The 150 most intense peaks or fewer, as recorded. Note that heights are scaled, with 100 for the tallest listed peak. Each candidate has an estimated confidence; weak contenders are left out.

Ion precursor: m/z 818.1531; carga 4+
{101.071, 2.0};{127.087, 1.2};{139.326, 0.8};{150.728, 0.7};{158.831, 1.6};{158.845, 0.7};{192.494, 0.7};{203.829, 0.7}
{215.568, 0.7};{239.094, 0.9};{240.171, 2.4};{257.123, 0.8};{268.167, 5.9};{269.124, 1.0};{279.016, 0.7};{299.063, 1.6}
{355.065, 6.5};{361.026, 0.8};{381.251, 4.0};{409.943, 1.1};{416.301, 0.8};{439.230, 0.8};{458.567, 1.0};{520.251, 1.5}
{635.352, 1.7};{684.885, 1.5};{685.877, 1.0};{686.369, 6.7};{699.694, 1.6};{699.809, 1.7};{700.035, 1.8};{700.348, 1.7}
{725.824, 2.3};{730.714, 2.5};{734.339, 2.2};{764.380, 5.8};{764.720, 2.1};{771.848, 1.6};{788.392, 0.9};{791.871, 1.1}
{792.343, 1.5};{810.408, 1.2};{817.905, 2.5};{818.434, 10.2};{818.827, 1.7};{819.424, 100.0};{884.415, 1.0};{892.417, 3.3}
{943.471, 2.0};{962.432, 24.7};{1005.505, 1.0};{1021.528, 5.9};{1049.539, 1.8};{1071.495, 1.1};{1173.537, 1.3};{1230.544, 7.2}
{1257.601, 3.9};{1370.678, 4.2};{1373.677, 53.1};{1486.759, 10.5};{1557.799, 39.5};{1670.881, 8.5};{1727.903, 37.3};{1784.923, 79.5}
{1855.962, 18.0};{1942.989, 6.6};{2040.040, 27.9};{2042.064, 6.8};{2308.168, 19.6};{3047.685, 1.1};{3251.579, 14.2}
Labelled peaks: 1373.677: y13, 458.567: y13³⁺, 1486.759: y14 +I, 1557.799: y15 +A, 1670.881: y16 +L, 1727.903: y17 +G, 1784.923: y18 +G, 1855.962: y19 +A, 1942.989: y20 +S, 2040.040: y21 +P, 699.694: y22³⁺ +G, 2308.168: y24 +PN, 257.123: b3 +GAQ, 962.432: b10, 1173.537: b12 +PN, 1230.544: b13 +G, 771.848: b17²⁺, 892.417: b20²⁺ +GLA, 734.339: b16-H2O²⁺, 101.071: a2, 268.167: internal-VAP, 269.124: internal-PNG, 520.251: internal-PHDVA, 700.035: y22³⁺ iso1
Candidate: GAQGEPHDVAPNGPSAGGLAIPQSSSSSSRPPTR (good)
Modifications: none
Monoisotopic mass: 3268.5821 Da
Precursor error: +0.4 ppm
Bond coverage: 12 of 33
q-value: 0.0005
Source protein: Serine/threonine-protein kinase PAK 4 (PAK4, O96013)
Position in protein: 219-252
Organism: Homo sapiens
Measured neutral mass: 3268.583 Da
Residues whose order the peaks leave open: G1-Q3, G4-A10, P11-N12, P22-R34

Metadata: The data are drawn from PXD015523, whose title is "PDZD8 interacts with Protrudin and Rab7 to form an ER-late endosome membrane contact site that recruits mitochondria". In terms of species, the sample is from Homo sapiens. Sample details: strain: HCT116; material: cells; treatment: DSP crosslinking; extract: immunoprecipitation, on-bead tryptic digest. Protein digestion was performed with trypsin. Instrument = Q Exactive Plus. The peak lists were processed by MaxQuant, which moves fragments of known charge to their 1+ m/z.